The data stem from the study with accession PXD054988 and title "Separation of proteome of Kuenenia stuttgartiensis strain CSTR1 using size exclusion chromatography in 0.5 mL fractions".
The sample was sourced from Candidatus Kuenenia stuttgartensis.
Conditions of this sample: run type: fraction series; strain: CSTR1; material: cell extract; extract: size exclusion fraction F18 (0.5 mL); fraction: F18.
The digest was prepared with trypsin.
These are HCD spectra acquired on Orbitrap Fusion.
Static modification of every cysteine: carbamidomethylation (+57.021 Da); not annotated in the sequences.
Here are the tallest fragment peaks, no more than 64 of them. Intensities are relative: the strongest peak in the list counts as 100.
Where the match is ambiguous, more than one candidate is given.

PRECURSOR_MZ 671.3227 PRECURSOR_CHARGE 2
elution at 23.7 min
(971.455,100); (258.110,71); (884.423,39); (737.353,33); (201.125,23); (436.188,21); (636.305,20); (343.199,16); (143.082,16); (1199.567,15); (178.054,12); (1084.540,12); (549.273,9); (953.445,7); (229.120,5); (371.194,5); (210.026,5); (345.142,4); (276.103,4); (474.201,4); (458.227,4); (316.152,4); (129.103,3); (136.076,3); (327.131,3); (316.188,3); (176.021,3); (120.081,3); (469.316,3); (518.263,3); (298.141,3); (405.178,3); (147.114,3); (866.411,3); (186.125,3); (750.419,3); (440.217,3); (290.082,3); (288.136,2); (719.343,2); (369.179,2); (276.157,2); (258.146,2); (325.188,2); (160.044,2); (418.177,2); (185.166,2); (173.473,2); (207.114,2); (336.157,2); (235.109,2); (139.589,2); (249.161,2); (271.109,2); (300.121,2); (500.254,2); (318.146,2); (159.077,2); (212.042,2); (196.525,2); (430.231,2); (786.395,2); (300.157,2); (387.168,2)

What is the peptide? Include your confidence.
1) AADISFTSLCEK - 0.99

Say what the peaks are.
- 120.081: Imm-F
- 129.103: y1-H2O
- 143.082: b2
- 147.114: y1
- 201.125: internal-IS
- 207.114: internal-SF-CO
- 229.120: internal-DI
- 235.109: internal-SF
- 258.110: b3
- 258.146: y2-H2O
- 276.157: y2
- 290.082: internal-CE
- 298.141: internal-DIS-H2O
- 300.157: internal-ADI
- 316.152: internal-DIS
- 318.146: internal-SFT-H2O
- 336.157: internal-SFT
- 343.199: a4
- 369.179: y6^2+
- 371.194: b4
- 418.177: y3-H2O
- 430.231: a5
- 436.188: y3
- 440.217: b5-H2O
- 458.227: b5
- 549.273: y4
- 636.305: y5
- 719.343: y6-H2O
- 737.353: y6
- 866.411: y7-H2O
- 884.423: y7
- 953.445: y8-H2O
- 971.455: y8
- 1084.540: y9
- 1199.567: y10

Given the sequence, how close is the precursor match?
Since the calculated m/z is 671.3214, the error works out to +2.0 ppm.

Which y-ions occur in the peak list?
y1, y2, y3, y4, y5, y6, y7, y8, y9 and y10.

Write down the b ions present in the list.
b2, b3, b4 and b5.